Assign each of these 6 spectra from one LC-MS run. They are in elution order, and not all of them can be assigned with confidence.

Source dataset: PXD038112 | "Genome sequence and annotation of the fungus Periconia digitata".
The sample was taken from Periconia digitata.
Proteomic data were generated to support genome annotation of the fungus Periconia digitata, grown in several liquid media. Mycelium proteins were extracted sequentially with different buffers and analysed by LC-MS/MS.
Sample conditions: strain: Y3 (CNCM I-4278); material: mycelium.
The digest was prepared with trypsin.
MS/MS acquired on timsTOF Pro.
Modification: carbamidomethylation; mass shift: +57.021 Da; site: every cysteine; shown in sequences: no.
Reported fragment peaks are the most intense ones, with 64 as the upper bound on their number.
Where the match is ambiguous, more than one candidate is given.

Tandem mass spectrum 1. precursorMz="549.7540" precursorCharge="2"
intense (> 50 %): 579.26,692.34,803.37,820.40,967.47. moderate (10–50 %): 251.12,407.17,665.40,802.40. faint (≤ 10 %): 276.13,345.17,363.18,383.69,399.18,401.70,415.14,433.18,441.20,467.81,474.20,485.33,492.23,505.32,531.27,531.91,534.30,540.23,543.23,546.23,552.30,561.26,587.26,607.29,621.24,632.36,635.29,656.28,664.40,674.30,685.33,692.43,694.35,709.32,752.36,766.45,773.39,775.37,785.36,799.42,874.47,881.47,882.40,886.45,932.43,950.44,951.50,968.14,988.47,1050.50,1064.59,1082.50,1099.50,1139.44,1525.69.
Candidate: MFQLSEESK
Conf.: high
Other candidates: none in contention
Marked peaks: 251.12 a_2; 276.13 internal-FQ; 345.17 y_3-H2O; 363.18 y_3; 401.70 y_7-H2O^2+; 407.17 b_3; 492.23 y_4; 579.26 y_5; 607.29 b_5; 692.34 y_6; 802.40 y_7-H2O; 803.37 y_7-NH3; 820.40 y_7; 950.44 y_8-NH3; 967.47 y_8

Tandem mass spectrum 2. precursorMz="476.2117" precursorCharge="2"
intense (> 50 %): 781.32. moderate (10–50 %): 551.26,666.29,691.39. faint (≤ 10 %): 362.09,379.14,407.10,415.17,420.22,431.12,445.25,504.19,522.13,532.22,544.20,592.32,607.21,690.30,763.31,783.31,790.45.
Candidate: GIDDMCLK
Conf.: high
Other candidates: none in contention
Marked peaks: 407.10 internal-DMC; 420.22 y_3; 522.13 internal-DDMC; 551.26 y_4; 666.29 y_5; 763.31 y_6-H2O; 781.32 y_6

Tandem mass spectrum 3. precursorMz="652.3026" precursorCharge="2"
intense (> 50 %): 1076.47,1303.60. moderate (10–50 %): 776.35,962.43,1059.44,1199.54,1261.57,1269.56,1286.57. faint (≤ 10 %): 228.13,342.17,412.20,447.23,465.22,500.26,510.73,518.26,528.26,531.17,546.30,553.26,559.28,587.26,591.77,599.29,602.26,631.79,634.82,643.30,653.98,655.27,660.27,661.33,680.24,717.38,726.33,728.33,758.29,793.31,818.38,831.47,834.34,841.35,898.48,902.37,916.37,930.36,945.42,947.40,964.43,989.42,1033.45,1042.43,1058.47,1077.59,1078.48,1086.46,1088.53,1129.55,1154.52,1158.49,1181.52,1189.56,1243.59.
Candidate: NINWDDVYHK
Conf.: high
Other candidates: none in contention
Marked peaks: 228.13 b_2; 342.17 b_3; 447.23 y_3; 546.30 y_4; 643.30 p-H2O^2+; 661.33 y_5; 758.29 b_6; 776.35 y_6; 962.43 y_7; 1058.47 y_8-H2O; 1059.44 y_8-NH3; 1076.47 y_8; 1189.56 y_9; 1303.60 p

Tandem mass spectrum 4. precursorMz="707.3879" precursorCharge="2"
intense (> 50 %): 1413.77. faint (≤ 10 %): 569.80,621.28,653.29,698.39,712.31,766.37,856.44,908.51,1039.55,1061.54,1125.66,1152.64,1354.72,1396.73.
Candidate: RPVLLVDDMIDK
Conf.: fairly high
Other candidates: none in contention
Marked peaks: 621.28 y_5; 908.51 b_8; 1039.55 b_9; 1061.54 y_9; 1152.64 b_10; 1413.77 p

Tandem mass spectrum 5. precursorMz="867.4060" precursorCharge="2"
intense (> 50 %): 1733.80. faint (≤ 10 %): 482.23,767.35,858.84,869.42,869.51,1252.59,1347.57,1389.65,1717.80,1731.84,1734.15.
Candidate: GSSLHADVFNMADLEK
Conf.: low
Other candidates: none in contention
Marked peaks: 482.23 b_5; 767.35 b_8; 1252.59 y_11; 1389.65 y_12

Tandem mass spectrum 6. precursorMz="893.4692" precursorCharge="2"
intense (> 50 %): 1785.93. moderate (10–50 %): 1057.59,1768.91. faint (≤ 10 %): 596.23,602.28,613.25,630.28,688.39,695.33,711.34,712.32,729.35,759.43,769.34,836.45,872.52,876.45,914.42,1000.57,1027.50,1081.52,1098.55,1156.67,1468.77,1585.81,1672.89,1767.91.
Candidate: NSGSGNLVGQLAGSLLGGGK
Conf.: fairly high
Other candidates: none in contention
Marked peaks: 602.28 a_7; 613.25 b_7-NH3; 630.28 b_7; 688.39 y_8; 711.34 b_8-H2O; 712.32 b_8-NH3; 729.35 b_8; 759.43 y_9; 769.34 b_9-NH3; 836.45 y_19^2+; 872.52 y_10; 914.42 b_10; 1000.57 y_11; 1027.50 b_11; 1057.59 y_12; 1081.52 b_12-NH3; 1098.55 b_12; 1156.67 y_13; 1468.77 b_16; 1785.93 p